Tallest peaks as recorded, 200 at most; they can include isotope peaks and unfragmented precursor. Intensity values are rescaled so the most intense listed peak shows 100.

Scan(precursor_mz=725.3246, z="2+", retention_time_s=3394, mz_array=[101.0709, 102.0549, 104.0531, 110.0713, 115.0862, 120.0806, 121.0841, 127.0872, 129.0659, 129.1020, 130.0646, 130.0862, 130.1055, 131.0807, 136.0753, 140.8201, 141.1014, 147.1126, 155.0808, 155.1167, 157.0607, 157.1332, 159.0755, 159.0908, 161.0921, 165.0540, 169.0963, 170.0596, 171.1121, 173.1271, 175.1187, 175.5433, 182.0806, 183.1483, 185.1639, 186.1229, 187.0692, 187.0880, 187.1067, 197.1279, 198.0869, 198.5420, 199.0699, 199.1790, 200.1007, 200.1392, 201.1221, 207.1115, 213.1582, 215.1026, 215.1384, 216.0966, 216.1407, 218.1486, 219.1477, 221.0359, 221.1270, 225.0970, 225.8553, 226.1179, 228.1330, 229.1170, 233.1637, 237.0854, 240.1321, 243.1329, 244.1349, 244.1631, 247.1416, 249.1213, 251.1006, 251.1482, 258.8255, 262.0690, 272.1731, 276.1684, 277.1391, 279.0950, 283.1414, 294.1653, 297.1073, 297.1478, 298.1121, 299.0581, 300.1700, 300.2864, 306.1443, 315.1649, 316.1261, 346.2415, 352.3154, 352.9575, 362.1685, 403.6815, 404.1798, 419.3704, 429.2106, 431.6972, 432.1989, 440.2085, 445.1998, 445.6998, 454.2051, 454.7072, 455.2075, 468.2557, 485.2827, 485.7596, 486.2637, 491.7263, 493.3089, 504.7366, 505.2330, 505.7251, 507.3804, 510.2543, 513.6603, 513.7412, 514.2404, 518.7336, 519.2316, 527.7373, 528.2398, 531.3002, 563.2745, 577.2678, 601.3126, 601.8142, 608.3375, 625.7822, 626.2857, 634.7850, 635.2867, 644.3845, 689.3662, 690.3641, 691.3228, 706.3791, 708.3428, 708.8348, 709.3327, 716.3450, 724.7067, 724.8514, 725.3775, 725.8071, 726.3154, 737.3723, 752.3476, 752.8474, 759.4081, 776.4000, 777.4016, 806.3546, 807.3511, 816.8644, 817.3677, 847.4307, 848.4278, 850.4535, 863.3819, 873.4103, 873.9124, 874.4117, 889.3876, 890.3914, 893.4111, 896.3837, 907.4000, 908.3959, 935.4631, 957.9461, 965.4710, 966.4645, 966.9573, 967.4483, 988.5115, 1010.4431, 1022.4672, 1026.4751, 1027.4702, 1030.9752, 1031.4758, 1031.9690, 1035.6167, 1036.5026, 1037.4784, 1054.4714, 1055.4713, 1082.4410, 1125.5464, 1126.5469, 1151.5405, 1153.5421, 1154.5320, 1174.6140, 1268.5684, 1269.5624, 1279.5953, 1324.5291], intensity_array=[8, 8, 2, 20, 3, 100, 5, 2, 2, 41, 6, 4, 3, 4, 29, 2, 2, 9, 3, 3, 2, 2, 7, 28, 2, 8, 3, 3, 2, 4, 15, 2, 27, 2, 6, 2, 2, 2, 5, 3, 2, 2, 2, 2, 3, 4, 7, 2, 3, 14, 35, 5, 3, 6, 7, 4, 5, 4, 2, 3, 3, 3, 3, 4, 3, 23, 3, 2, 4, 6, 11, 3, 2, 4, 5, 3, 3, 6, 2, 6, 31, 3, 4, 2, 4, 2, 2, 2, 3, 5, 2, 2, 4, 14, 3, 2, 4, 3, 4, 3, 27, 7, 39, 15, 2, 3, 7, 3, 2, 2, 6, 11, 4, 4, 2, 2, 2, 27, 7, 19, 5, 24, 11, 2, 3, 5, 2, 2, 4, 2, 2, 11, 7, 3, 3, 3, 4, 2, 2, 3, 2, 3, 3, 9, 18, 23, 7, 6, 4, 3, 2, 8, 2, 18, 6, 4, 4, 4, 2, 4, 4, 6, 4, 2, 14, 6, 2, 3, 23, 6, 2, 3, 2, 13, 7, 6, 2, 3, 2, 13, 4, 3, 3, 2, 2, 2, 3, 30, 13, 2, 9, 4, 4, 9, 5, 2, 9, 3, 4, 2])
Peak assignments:
ion	m/z
y1 +Y	182.0806
y2 +D	297.1073
b2 +HR	294.1653
b5 +FSY	691.3228
b6 +D	806.3546
b6^2	403.6815
b7 +T	907.4000
b7^2	454.2051
b8 +F	1054.4714
b8^2	527.7373
b9 +V	1153.5421
b9^2	577.2678
b10 +D	1268.5684
b10^2	634.7850
y2-18	279.0950
y5-18	626.2857
b2-17	277.1391
b4-18	510.2543
b7-18	889.3876
b7-18^2	445.1998
b8-18^2	518.7336
b10-18^2	625.7822
a8	1026.4751
a9	1125.5464
int VD-28	187.1067
int VD	215.1026
int FV-28	219.1477
int TF-28	221.1270
int FV	247.1416
int TF	249.1213
int SY	251.1006
int FVD	362.1685
H immonium	110.0713
F immonium	120.0806
Y immonium	136.0753
F immonium 13C	121.0841
y2 13C	298.1121
b6^2 13C	404.1798
b7-18^2 13C	445.6998
b7^2 13C	454.7072
b7^2 13C2	455.2075
b8-18^2 13C	519.2316
b8^2 13C	528.2398
b10^2 13C	635.2867
b6 13C	807.3511
b7-18 13C	890.3914
b7 13C	908.3959
a8 13C	1027.4702
b8 13C	1055.4713
a9 13C	1126.5469
b10 13C	1269.5624
Peptide call: HRFSYDTFVDY
Match confidence: confident
Modified residues: none
Formula: C68H88N16O20
Theoretical neutral mass: 1448.6361 Da
Share of listed intensity explained: 48%
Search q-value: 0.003
Specificity: one end was not made by the enzyme
Residues the ladder does not order: H1-R2, F3-Y5

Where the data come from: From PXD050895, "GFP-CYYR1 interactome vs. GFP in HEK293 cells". The sample under study is from Homo sapiens. Recorded for this sample: strain: HEK293; material: cell lysate; extract: GFP-Trap affinity pull-down. Protein cleavage by trypsin. Instrument used: Q Exactive HF-X. Fragmentation used: HCD.